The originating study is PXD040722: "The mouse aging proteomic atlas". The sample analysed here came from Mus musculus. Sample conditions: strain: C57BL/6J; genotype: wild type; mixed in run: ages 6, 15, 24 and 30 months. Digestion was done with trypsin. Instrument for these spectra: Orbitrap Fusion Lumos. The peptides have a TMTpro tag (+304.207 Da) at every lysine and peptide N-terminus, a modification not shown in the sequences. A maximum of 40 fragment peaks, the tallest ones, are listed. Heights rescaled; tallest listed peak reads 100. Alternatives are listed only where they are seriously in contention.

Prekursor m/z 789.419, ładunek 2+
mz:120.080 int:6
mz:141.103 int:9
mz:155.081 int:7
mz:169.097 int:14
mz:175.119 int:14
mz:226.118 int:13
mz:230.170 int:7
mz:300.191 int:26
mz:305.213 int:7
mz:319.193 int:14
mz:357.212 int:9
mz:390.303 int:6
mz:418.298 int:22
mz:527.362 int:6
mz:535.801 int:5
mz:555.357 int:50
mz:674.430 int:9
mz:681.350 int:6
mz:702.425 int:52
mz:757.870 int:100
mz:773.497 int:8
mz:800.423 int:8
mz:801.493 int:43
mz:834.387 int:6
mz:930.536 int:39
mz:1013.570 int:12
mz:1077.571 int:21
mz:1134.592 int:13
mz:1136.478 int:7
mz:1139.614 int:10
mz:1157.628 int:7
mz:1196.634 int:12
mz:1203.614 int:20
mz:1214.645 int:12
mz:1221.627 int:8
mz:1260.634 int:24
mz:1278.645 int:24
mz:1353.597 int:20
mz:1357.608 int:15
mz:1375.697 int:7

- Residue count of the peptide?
  The peptide has 12 residues.

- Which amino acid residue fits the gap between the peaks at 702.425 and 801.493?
  Subtraction gives 99.068, which matches the residue mass of valine (V) (99.068).

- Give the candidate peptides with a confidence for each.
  {"LHFVEM(ox)GSGPAL": 0.99}

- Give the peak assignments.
  - 120.080: F immonium
- 141.103: internal PA-CO
- 155.081: internal GP
- 169.097: internal PA
- 226.118: internal GPA
- 300.191: y3
- 305.213: intact tag
- 357.212: y4
- 390.303: a1
- 418.298: b1
- 527.362: a2
- 555.357: b2
- 674.430: a3
- 702.425: b3
- 773.497: a4
- 801.493: b4
- 930.536: b5
- 1013.570: b6-CH4SO
- 1077.571: b6
- 1134.592: b7
- 1157.628: b8-CH4SO
- 1203.614: b8-H2O
- 1214.645: b9-CH4SO
- 1221.627: b8
- 1260.634: b9-H2O
- 1278.645: b9
- 1375.697: b10

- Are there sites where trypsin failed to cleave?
  Count: 0.

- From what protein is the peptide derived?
  Bifunctional epoxide hydrolase 2 (Ephx2, P34914), residues 248 to 259.